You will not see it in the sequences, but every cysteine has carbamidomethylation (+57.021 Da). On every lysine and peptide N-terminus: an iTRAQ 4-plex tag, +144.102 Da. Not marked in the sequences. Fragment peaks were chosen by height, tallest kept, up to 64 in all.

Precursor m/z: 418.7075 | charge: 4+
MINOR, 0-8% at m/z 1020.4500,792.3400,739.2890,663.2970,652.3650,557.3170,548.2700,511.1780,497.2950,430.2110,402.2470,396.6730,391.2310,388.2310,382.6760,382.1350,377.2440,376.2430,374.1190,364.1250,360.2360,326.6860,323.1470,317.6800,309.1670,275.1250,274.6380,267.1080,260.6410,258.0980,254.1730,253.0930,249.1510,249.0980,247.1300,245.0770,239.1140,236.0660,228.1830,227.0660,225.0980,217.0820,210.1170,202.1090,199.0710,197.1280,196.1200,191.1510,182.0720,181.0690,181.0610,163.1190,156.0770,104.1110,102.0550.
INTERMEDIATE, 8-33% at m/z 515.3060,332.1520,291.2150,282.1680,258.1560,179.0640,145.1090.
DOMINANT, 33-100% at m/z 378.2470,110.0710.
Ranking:
#1 HHEDEIDHHSK (confident, 99%)
PTMs: only the fixed ones; Elemental formula: C65[13C]6H106N22[15N]2O23; Calculated monoisotopic mass: 1670.8005 Da; Mass error: +0.3 ppm; Intensity explained: 85%; Backbone bonds with an ion: 9 of 10; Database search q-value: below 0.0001; Stretches of unproven order: I6-D7
Peak assignments:
| m/z | ion |
|---|---|
| 102.0550 | imm(E) |
| 110.0710 | imm(H) |
| 145.1090 | tag ion |
| 210.1170 | b(2)++ |
| 217.0820 | int ED-CO |
| 225.0980 | int HS |
| 227.0660 | int ED-H2O |
| 239.1140 | int HE-CO |
| 245.0770 | int ED |
| 247.1300 | int HH-CO |
| 249.0980 | int HE-H2O |
| 249.1510 | y(3)-H2O++ |
| 253.0930 | int DH |
| 254.1730 | a(1) |
| 258.1560 | y(3)++ |
| 267.1080 | int HE |
| 274.6380 | b(3)++ |
| 275.1250 | int HH |
| 282.1680 | b(1) |
| 291.2150 | y(1) |
| 317.6800 | y(4)-H2O++ |
| 323.1470 | b(4)-H2O++ |
| 326.6860 | y(4)++ |
| 332.1520 | b(4)++ |
| 360.2360 | y(2)-H2O |
| 364.1250 | int HED-H2O |
| 374.1190 | int EDE |
| 378.2470 | y(2) |
| 382.1350 | int HED |
| 391.2310 | a(2) |
| 396.6730 | b(5)++ |
| 497.2950 | y(3)-H2O |
| 511.1780 | int HEDE |
| 515.3060 | y(3) |
| 548.2700 | b(3) |
| 652.3650 | y(4) |
| 663.2970 | b(4) |
| 792.3400 | b(5) |
| 1020.4500 | b(7) |

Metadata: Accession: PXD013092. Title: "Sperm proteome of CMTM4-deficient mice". The sample was obtained from Mus musculus. The sample: material: sperm; itraq mix: Cmtm4 knockout and wild type. Proteolysis: trypsin. The measurements were made on Q Exactive.